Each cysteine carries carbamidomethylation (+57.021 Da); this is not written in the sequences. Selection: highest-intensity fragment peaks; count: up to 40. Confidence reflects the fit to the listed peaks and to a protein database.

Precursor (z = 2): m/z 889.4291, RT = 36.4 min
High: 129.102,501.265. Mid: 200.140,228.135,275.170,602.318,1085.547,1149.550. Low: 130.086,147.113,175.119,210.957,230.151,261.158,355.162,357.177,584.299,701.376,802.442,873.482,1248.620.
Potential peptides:
1. LNSTNVEM(ox)ATVTPEQK 90%
Modified residues: oxidation on M8 | Theoretical neutral mass: 1776.8564 Da | Precursor error: -7.2 ppm | Bond coverage: 10 of 15 | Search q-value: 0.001 | Observed mass: 1776.844 Da | Order taken from the database: L1-N2, S3-N5, E7-M8, P13-E14
Interpreted peaks: 129.102 [y1-H2O], 130.086 [y1-NH3], 147.113 [y1], 200.140 [a2], 228.135 [b2], 275.170 [y2], 355.162 [internal PEQ], 501.265 [y4], 584.299 [y5-H2O], 602.318 [y5], 701.376 [y6], 802.442 [y7], 873.482 [y8], 1085.547 [y10-CH4SO], 1149.550 [y10], 1248.620 [y11]

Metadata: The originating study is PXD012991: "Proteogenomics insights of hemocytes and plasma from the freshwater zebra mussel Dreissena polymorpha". The biological material was derived from Dreissena polymorpha. Proteogenomic study of zebra mussel hemolymph combining RNA-seq-derived protein databases with shotgun proteomics to discover immune proteins in hemocytes and plasma. Four hemolymph-derived protein samples were analysed. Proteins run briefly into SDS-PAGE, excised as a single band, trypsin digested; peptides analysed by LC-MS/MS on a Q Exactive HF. Proteins were proteolysed with trypsin.